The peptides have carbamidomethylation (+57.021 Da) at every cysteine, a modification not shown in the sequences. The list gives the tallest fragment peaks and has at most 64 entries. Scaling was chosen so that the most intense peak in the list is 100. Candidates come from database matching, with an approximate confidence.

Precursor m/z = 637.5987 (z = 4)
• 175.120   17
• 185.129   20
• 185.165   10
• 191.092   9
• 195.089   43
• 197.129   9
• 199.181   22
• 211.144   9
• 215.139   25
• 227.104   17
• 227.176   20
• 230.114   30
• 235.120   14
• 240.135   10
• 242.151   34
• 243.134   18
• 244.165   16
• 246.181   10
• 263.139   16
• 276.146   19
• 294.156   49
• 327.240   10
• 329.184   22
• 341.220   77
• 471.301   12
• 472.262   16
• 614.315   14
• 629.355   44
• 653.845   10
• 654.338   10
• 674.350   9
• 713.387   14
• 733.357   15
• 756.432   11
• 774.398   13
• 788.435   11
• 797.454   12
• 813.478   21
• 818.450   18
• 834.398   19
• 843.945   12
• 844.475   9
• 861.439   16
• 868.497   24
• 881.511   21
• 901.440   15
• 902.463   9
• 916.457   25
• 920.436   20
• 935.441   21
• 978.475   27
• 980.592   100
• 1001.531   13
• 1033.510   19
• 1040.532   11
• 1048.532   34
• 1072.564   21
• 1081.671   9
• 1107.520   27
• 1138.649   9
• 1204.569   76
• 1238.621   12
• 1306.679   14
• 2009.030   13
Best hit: IAGLIAGGAHPSPVPHADVISTTTHK
Estimated probability: 90%
Modifications: none; Error: +2.0 ppm; Cleavages seen: 9 of 25; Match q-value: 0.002; Precursor neutral mass: 2546.366 Da; Termini: one end was not made by the enzyme; Order taken from the database: I1-A2, G7-H10, P11-V14, P15-H16, D18-I20, S21-K26
Fragment matches: b2 = 185.129; b3 = 242.151; y12 2+ = 653.845; y6 = 674.350; y16 2+ = 843.945; y8-H2O = 868.497; y9 = 1001.531; y21 2+ = 1040.532; y10 = 1072.564; y12 = 1306.679; y20 = 2009.030

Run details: organism=Streptomyces rimosus subsp. rimosus. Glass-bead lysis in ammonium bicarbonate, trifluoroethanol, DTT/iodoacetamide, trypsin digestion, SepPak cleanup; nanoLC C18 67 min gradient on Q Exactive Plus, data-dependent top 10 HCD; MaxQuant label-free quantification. Conditions of this sample: material: cells. Digestion enzyme: trypsin. These are deconvoluted peaks, so an ion of higher charge, the precursor included, can appear at its 1+ m/z.